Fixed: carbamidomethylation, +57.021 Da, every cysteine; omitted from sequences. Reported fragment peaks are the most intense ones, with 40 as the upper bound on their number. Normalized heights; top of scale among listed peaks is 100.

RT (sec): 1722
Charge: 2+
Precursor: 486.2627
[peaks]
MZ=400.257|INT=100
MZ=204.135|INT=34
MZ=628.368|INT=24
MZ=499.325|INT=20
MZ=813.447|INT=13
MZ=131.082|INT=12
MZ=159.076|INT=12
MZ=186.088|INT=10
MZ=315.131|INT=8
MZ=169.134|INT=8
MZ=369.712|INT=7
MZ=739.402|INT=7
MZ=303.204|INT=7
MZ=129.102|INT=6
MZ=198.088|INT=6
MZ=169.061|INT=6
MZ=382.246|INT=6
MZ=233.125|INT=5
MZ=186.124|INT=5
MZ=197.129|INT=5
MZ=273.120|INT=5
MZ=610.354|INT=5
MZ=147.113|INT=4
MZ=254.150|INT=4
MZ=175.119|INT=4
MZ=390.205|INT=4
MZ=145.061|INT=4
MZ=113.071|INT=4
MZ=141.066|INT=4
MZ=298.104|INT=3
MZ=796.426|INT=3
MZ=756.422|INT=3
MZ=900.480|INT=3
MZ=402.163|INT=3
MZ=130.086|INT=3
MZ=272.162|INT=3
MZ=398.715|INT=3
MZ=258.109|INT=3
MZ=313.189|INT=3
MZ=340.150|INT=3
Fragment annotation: 129.102 y1-H2O, 130.086 y1-NH3, 131.082 a2, 141.066 b2-H2O, 145.061 int. SG, 147.113 y1, 159.076 b2, 169.134 int. VP-CO, 186.088 int. GQ, 186.124 y2-H2O, 197.129 int. VP, 198.088 b3-H2O, 204.135 y2, 254.150 int. PVG, 258.109 int. QE, 273.120 int. SGQ, 303.204 y3, 315.131 int. GQE, 369.712 y7-H2O^2, 382.246 y4-H2O, 398.715 y8-NH3^2, 400.257 y4, 402.163 int. SGQE, 499.325 y5, 610.354 y6-H2O, 628.368 y6, 739.402 y7-NH3, 756.422 y7, 796.426 y8-NH3, 813.447 y8, 900.480 y9
Plausible peptides: {"ASGQEVPVGK": "high"}
Modified residues: none; Molecular formula: C41H70N12O15; Calculated monoisotopic mass: 970.5084 Da; Mass error: +2.6 ppm; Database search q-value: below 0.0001; Residues the ladder does not order: none

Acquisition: This sample is of Mycobacterium tuberculosis H37Rv origin. Enzymatic digestion was performed using trypsin. Instrument: Orbitrap Eclipse.